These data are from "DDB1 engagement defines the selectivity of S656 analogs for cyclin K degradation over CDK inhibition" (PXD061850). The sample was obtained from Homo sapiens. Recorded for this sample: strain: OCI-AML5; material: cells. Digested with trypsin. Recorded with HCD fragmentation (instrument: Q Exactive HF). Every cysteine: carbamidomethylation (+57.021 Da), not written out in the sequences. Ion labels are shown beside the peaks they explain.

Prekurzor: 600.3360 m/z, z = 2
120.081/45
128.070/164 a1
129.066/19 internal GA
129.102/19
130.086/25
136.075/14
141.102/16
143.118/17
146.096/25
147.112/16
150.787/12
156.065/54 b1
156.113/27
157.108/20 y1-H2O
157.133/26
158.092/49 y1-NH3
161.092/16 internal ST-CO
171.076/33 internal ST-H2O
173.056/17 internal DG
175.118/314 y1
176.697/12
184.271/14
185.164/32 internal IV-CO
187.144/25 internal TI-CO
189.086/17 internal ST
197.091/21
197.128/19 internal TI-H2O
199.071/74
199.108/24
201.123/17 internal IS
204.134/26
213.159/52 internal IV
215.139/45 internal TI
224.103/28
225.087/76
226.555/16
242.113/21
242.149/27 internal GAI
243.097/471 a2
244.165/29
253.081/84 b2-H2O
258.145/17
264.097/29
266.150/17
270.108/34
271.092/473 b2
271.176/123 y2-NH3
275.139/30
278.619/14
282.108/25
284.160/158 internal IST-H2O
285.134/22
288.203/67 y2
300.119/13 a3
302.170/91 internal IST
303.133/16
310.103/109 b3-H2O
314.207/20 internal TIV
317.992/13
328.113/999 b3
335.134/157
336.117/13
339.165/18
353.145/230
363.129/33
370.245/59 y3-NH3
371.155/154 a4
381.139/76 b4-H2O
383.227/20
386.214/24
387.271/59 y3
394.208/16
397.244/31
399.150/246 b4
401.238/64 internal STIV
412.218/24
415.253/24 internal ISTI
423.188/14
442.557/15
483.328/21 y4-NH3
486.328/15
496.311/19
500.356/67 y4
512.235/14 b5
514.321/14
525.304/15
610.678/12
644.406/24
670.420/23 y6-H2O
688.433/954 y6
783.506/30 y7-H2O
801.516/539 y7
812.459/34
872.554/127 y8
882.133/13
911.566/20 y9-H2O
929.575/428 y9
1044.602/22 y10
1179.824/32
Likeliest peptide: (+26)-EDGAISTIVLR
ID confidence: 90%
Modified residues: an acetaldehyde adduct on the N-terminus | Precursor error: +1.4 ppm | Intensity explained: 80% | Species: Homo sapiens | Observed mass: 1198.657 Da | Residues whose order the peaks leave open: S6-T7